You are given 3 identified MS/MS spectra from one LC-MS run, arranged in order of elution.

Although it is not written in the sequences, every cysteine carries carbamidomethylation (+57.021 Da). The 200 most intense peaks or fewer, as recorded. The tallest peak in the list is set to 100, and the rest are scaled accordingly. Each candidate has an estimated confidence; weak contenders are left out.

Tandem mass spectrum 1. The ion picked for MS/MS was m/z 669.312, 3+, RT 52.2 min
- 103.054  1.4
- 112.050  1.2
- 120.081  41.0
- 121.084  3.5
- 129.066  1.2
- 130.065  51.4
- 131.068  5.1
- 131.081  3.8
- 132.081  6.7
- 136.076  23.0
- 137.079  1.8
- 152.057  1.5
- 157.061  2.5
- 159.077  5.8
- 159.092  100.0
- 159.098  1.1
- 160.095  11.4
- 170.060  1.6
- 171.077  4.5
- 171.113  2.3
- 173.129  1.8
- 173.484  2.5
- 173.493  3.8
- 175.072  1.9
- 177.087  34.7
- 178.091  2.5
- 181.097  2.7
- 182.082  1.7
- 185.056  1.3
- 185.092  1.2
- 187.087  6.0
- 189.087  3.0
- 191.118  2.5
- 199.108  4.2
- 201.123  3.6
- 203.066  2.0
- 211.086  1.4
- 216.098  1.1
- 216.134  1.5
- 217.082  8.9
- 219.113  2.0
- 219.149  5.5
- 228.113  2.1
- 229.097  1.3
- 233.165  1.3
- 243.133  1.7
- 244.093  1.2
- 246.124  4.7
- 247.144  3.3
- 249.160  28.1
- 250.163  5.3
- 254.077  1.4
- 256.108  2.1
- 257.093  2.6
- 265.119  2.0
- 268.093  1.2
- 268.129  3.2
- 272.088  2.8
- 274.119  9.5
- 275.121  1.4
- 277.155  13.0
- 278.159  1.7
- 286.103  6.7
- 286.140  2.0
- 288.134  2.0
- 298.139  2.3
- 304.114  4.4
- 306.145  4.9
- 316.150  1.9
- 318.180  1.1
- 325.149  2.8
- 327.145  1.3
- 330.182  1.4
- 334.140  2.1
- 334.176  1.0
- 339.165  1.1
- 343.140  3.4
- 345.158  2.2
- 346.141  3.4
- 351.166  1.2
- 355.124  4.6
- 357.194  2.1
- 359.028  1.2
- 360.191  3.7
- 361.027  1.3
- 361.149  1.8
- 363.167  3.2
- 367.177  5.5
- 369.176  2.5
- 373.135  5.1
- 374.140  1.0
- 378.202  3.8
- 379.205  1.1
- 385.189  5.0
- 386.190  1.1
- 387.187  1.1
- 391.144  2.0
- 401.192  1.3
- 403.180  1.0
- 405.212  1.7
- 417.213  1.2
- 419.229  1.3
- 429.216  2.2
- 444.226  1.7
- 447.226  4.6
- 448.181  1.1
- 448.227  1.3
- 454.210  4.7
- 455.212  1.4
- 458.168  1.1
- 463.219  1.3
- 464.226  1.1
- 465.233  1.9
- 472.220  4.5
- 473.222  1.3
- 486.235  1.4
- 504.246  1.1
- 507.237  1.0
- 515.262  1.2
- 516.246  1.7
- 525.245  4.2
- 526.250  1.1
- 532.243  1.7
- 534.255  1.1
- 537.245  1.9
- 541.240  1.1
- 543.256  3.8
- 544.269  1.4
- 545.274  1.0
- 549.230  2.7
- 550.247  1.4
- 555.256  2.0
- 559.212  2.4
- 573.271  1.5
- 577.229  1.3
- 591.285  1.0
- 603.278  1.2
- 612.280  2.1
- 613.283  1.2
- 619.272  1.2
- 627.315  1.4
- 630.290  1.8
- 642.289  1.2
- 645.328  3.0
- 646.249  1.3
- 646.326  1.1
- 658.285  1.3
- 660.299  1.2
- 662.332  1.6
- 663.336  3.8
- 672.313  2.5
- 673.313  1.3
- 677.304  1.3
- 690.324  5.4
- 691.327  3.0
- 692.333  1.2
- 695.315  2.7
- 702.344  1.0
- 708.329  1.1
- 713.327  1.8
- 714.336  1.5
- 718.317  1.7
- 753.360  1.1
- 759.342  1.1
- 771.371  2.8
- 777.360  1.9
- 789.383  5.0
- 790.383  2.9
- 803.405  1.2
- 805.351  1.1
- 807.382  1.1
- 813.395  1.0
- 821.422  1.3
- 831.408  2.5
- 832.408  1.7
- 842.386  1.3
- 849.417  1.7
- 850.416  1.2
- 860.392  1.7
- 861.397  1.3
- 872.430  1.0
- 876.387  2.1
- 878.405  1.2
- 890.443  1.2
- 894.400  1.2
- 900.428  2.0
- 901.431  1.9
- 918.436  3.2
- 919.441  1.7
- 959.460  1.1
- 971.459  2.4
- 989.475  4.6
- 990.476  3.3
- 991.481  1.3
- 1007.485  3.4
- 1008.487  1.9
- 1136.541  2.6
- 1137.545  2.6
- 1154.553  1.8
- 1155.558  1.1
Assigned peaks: 177.087 (y2+ +SA), 363.167 (y3+ +W), 277.155 (b2+ +IY), 378.202 (b3+ +T), 465.233 (b4+ +S), 663.336 (b6+ +PT), 849.417 (b7+ +W), 1007.485 (b9+ +SA), 1154.553 (b10+ +F), 159.077 (y2-H2O+), 345.158 (y3-H2O+), 360.191 (b3-H2O+), 447.226 (b4-H2O+), 645.328 (b6-H2O+), 831.408 (b7-H2O+), 918.436 (b8-H2O+), 989.475 (b9-H2O+), 1136.541 (b10-H2O+), 249.160 (a2+), 821.422 (a7+), 157.061 (internal-SS-H2O), 171.077 (internal-TS-H2O), 171.113 (internal-PT-CO), 173.129 (internal-VT-CO), 175.072 (internal-SS), 181.097 (internal-PT-H2O), 185.056 (internal-DS-H2O), 185.092 (internal-SP), 189.087 (internal-TS), 191.118 (internal-AF-CO), 199.108 (internal-PT), 201.123 (internal-VT), 203.066 (internal-DS), 217.082 (internal-TD), 219.113 (internal-AF), 219.149 (internal-FV-CO), 246.124 (internal-WS-CO), 247.144 (internal-FV), 256.108 (internal-WS-H2O), 265.119 (internal-YT), 268.129 (internal-TSP-H2O), 274.119 (internal-WS), 286.103 (internal-TDS-H2O), 286.140 (internal-TSP), 288.134 (internal-TW), 298.139 (internal-VTD-H2O), 304.114 (internal-TDS), 306.145 (internal-SAF), 316.150 (internal-VTD), 318.180 (internal-AFV), 343.140 (internal-SSW-H2O), 361.149 (internal-SSW), 367.177 (internal-PTW-H2O), 385.189 (internal-PTW), 387.187 (internal-TSPT), 391.144 (internal-TDSS), 403.180 (internal-VTDS), 405.212 (internal-SAFV), 419.229 (internal-AFVT), 448.181 (internal-SSWS), 463.219 (internal-FVTD), 472.220 (internal-SPTW), 543.256 (internal-PTWSA), 690.324 (internal-PTWSAF), 120.081 (imm. F), 136.076 (imm. Y), 159.092 (imm. W), 121.084 (imm. F M+1), 137.079 (imm. Y M+1), 160.095 (imm. W M+1), 178.091 (y2+ M+1), 250.163 (a2+ M+1), 275.121 (internal-WS M+1), 278.159 (b2+ M+1), 379.205 (b3+ M+1), 386.190 (internal-PTW M+1), 448.227 (b4-H2O+ M+1), 473.222 (internal-SPTW M+1), 646.326 (b6-H2O+ M+1), 691.327 (internal-PTWSAF M+1), 692.333 (internal-PTWSAF M+2), 832.408 (b7-H2O+ M+1), 850.416 (b7+ M+1), 919.441 (b8-H2O+ M+1), 990.476 (b9-H2O+ M+1), 991.481 (b9-H2O+ M+2), 1008.487 (b9+ M+1), 1137.545 (b10-H2O+ M+1), 1155.558 (b10+ M+1)
Top hit: IYTSPTWSAFVTDSSWSA
Conf.: confident
Chemical formula: C93H128N20O30; Cleavages seen: 9 of 17; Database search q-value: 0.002; From protein: Galectin-3-binding protein (LGALS3BP, Q08380); Residues: 408-425

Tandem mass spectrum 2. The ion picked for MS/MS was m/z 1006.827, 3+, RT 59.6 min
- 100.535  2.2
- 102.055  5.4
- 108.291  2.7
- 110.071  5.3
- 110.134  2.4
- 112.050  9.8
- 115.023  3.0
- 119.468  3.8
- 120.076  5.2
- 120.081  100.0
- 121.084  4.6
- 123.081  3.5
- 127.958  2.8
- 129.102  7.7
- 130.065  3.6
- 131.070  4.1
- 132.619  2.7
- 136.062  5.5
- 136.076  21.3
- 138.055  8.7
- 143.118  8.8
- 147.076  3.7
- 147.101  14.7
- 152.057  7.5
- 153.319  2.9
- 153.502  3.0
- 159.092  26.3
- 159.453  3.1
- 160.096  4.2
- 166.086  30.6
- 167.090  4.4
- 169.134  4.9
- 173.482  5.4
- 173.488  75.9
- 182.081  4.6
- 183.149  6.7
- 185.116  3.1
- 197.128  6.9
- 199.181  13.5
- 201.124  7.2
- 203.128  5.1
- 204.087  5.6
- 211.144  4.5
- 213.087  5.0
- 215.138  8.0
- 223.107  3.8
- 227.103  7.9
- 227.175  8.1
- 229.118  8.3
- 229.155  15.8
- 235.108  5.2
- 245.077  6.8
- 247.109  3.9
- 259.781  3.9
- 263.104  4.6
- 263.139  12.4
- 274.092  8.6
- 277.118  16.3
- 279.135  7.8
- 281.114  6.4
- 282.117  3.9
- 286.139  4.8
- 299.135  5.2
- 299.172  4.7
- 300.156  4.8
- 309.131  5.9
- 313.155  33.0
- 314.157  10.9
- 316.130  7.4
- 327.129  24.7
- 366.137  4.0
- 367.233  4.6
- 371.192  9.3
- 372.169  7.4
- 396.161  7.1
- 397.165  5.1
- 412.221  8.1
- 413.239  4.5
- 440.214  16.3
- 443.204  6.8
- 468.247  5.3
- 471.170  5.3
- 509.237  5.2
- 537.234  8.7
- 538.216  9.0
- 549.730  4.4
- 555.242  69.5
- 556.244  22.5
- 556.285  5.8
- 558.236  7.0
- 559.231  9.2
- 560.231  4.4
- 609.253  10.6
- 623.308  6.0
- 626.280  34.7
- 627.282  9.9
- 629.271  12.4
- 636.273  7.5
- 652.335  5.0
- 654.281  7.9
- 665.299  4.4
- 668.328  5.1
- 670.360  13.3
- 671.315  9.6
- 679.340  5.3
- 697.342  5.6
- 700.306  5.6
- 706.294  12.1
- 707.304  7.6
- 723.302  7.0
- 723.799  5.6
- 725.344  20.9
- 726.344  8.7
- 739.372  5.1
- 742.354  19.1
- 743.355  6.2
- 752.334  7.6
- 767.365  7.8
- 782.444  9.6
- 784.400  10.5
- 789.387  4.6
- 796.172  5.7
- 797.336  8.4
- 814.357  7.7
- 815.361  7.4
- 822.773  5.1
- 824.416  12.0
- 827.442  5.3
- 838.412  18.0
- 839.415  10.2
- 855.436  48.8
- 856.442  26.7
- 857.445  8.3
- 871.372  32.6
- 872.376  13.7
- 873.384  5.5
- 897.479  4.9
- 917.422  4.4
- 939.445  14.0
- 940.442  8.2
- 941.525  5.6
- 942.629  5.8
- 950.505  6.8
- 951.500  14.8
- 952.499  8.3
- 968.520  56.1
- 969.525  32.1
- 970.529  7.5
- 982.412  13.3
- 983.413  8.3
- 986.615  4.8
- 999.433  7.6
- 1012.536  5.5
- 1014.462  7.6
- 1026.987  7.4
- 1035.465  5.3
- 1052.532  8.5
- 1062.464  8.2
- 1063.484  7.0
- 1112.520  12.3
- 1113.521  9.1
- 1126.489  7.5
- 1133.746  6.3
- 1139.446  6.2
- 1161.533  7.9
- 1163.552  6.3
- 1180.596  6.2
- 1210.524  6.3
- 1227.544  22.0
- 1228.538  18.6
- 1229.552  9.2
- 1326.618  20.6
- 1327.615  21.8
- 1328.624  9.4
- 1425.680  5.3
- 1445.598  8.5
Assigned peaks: 166.086 (y1+ +F), 313.155 (y2+ +F), 700.306 (y5+ +HSY), 814.357 (y7+ +GG), 871.372 (y8+ +G), 999.433 (y9+ +Q), 1112.520 (y10+ +L), 1227.544 (y11+ +D), 1326.618 (y12+ +V), 1425.680 (y13+ +V), 227.175 (b2+ +LI), 413.239 (b4+ +AD), 670.360 (b6+ +AW), 784.400 (b7+ +N), 855.436 (b8+ +A), 968.520 (b9+ +I), 1180.596 (b11+ +PD), 982.412 (y9-NH3+), 1210.524 (y11-NH3+), 838.412 (b8-NH3+), 950.505 (b9-H2O+), 951.500 (b9-NH3+), 199.181 (a2+), 827.442 (a8+), 183.149 (internal-IP-CO), 201.124 (internal-LD-CO), 211.144 (internal-IP), 213.087 (internal-PD), 229.118 (internal-LD), 286.139 (internal-DAV), 299.172 (internal-NAI), 300.156 (internal-IAD), 309.131 (internal-GGGH), 327.129 (internal-PDN), 371.192 (internal-IADA), 372.169 (internal-AWN), 440.214 (internal-IPDN), 443.204 (internal-AWNA), 555.242 (internal-PDNLD), 626.280 (internal-PDNLDA), 110.071 (imm. H), 120.081 (imm. F), 136.076 (imm. Y), 159.092 (imm. W), 121.084 (imm. F M+1), 160.096 (imm. W M+1), 167.090 (y1+ M+1), 314.157 (y2+ M+1), 556.244 (internal-PDNLD M+1), 627.282 (internal-PDNLDA M+1), 815.361 (y7+ M+1), 839.415 (b8-NH3+ M+1), 856.442 (b8+ M+1), 857.445 (b8+ M+2), 872.376 (y8+ M+1), 873.384 (y8+ M+2), 952.499 (b9-NH3+ M+1), 969.525 (b9+ M+1), 970.529 (b9+ M+2), 983.413 (y9-NH3+ M+1), 1113.521 (y10+ M+1), 1228.538 (y11+ M+1), 1229.552 (y11+ M+2), 1327.615 (y12+ M+1), 1328.624 (y12+ M+2)
Top hit: LIADAWNAIPDNLDAVVDLQGGGHSYFF
Conf.: confident
Chemical formula: C139H200N34O42; Cleavages seen: 17 of 27; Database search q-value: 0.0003; From protein: 72 kDa type IV collagenase (MMP2, P08253); Residues: 605-632

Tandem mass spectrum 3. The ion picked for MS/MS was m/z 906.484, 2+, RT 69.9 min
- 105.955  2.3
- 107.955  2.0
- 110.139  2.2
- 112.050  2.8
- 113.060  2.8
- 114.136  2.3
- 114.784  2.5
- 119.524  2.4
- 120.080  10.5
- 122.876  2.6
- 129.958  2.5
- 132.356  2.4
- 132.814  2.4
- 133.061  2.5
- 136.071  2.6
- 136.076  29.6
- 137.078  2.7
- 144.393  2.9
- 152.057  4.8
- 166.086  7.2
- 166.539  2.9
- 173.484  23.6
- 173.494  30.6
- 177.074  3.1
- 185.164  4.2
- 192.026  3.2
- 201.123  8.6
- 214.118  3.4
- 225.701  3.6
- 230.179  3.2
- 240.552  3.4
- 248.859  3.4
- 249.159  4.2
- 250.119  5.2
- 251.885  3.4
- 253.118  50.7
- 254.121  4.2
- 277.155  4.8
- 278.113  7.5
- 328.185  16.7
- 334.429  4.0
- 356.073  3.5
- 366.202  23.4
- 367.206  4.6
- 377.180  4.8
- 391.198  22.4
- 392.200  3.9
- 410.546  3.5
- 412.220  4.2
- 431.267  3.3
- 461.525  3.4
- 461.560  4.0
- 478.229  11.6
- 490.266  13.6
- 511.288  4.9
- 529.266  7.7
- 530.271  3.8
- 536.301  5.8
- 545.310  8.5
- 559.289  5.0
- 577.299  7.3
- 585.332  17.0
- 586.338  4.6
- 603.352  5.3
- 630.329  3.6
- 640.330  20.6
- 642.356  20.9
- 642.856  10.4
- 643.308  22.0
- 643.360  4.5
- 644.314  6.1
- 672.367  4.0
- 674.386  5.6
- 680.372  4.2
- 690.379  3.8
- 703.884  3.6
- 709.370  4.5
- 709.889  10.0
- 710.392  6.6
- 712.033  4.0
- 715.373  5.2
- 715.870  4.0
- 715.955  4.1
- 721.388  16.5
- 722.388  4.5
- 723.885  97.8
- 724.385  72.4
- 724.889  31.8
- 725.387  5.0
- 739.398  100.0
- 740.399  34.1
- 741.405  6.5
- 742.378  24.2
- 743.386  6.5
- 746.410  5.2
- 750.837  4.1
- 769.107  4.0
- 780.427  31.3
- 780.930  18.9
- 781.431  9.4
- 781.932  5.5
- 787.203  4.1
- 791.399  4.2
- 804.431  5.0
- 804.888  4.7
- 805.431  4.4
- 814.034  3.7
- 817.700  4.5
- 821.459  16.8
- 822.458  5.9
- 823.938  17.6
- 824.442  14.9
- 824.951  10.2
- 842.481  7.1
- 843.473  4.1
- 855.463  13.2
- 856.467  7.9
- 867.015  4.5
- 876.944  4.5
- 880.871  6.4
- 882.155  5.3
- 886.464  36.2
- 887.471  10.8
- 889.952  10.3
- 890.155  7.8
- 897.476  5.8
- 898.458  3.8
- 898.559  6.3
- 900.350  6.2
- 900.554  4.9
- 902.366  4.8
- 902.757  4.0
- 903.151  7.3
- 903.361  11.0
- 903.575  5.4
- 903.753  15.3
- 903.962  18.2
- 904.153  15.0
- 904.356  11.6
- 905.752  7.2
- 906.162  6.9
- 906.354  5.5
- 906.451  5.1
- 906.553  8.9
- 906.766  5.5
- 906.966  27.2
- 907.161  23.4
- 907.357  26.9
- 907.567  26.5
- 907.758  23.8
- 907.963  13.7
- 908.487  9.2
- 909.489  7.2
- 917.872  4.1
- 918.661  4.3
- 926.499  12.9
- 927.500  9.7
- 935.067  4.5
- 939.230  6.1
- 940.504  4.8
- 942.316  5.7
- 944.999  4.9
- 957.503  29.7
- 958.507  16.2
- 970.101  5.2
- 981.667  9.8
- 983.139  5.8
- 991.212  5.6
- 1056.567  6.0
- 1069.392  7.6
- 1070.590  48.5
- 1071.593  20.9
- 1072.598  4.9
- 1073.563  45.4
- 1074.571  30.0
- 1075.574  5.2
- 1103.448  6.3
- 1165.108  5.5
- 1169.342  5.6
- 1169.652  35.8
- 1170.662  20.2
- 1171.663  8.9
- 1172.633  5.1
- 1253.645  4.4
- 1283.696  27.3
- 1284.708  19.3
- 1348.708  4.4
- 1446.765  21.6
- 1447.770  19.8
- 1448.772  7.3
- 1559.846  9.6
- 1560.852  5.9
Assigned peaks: 166.086 (y1+ +F), 253.118 (y2+ +S), 366.202 (y3+ +I), 529.266 (y4+ +Y), 643.308 (y5+ +N), 742.378 (y6+ +V), 855.463 (y7+ +L), 926.499 (y8+ +A), 1073.563 (y9+ +F), 1172.633 (y10+ +V), 328.185 (b3+ +VLD), 640.330 (b6+ +PNT), 739.398 (b7+ +V), 886.464 (b8+ +F), 957.503 (b9+ +A), 1070.590 (b10+ +L), 1169.652 (b11+ +V), 1283.696 (b12+ +N), 1446.765 (b13+ +Y), 1559.846 (b14+ +I), 908.487 (y8-H2O+), 721.388 (b7-H2O+), 185.164 (a2+), 897.476 (parent-H2O++), 201.123 (internal-TV), 214.118 (internal-VN), 249.159 (internal-YI-CO), 250.119 (internal-NY-CO), 277.155 (internal-YI), 278.113 (internal-NY), 377.180 (internal-VNY), 391.198 (internal-NYI), 412.220 (internal-PNTV), 431.267 (internal-VFAL), 478.229 (internal-NYIS), 490.266 (internal-LVNY), 559.289 (internal-PNTVF), 120.080 (imm. F), 136.076 (imm. Y), 137.078 (imm. Y M+1), 254.121 (y2+ M+1), 367.206 (y3+ M+1), 392.200 (internal-NYI M+1), 530.271 (y4+ M+1), 644.314 (y5+ M+1), 722.388 (b7-H2O+ M+1), 740.399 (b7+ M+1), 741.405 (b7+ M+2), 743.386 (y6+ M+1), 856.467 (y7+ M+1), 887.471 (b8+ M+1), 909.489 (y8-H2O+ M+1), 927.500 (y8+ M+1), 958.507 (b9+ M+1), 1071.593 (b10+ M+1), 1072.598 (b10+ M+2), 1074.571 (y9+ M+1), 1075.574 (y9+ M+2), 1170.662 (b11+ M+1), 1171.663 (b11+ M+2), 1284.708 (b12+ M+1), 1447.770 (b13+ M+1), 1448.772 (b13+ M+2), 1560.852 (b14+ M+1)
Top hit: VLDPNTVFALVNYISF
Conf.: confident
Chemical formula: C87H130N18O24; Cleavages seen: 11 of 15; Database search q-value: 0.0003; From protein: Alpha-1-antiproteinase (SERPINA1, P34955); Residues: 197-212

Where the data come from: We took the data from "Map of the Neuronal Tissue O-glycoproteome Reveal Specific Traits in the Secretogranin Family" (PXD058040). The sample was prepared from Homo sapiens. Sample conditions: strain: SH-SY5Y; material: conditioned culture medium (secretome); genotype: wild type; medium: serum-free RPMI. Protein cleavage by trypsin. Setup: Orbitrap Fusion, HCD.